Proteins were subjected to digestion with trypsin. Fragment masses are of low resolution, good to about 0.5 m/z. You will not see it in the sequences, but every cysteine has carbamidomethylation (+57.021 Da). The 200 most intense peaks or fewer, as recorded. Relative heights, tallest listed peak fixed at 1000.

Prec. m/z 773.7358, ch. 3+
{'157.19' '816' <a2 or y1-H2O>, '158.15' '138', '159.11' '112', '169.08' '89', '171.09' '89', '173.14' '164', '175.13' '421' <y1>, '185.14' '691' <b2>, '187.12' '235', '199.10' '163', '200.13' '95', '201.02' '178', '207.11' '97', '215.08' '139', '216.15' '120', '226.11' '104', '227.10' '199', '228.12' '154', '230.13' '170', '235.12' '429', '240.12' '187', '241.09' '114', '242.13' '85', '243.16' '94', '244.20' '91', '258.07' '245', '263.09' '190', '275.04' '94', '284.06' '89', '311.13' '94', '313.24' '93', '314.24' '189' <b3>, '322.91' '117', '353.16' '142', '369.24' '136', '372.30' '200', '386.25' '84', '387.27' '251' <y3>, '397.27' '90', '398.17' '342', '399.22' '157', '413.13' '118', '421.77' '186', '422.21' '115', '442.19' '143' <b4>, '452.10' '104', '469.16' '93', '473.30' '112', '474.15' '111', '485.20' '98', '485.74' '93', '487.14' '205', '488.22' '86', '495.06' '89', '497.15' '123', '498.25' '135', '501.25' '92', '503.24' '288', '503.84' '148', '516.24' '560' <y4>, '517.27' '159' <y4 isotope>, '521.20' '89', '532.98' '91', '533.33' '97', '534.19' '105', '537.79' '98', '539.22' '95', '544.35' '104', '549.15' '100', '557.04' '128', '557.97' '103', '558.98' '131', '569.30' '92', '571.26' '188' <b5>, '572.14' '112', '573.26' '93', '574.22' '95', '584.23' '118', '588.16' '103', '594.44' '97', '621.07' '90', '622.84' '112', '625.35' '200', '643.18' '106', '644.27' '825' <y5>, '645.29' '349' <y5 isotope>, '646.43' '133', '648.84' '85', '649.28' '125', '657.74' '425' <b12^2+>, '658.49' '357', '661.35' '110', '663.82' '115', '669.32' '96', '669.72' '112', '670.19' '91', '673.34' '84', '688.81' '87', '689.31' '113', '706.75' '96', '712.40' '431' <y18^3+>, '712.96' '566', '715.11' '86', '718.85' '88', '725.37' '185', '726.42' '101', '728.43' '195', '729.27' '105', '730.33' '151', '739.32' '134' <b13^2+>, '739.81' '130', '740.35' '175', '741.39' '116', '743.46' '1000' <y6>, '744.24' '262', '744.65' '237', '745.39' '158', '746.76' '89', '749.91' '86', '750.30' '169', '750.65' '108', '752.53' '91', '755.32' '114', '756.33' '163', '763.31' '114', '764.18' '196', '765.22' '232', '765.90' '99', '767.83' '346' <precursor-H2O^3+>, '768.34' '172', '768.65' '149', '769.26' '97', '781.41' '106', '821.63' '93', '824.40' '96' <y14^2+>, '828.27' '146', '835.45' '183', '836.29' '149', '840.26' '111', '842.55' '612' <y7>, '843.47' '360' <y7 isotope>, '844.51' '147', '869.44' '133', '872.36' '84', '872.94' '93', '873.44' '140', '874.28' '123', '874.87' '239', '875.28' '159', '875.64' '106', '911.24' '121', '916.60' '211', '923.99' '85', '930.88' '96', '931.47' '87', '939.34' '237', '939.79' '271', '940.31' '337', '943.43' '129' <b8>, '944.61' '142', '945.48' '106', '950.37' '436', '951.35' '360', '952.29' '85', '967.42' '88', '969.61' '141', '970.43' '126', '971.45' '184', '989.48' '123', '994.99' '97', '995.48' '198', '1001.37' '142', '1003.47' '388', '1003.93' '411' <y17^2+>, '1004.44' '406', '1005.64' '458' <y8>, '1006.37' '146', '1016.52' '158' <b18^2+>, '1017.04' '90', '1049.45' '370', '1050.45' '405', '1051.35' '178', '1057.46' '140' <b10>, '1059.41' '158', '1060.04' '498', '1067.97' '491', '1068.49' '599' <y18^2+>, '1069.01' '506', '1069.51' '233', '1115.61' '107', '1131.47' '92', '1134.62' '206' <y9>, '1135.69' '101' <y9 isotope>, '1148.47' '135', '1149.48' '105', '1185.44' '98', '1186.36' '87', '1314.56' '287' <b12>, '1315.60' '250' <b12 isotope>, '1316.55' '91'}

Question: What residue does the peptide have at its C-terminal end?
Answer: Arginine, R.

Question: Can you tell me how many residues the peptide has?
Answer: The peptide has 20 residues.

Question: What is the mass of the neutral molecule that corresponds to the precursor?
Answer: 2318.186 Da, found by subtracting 1.00728 from the m/z and multiplying the difference by 3.

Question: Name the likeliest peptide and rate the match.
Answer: ALEQETRDGGQEYVVKEVLR
P(correct): 0.99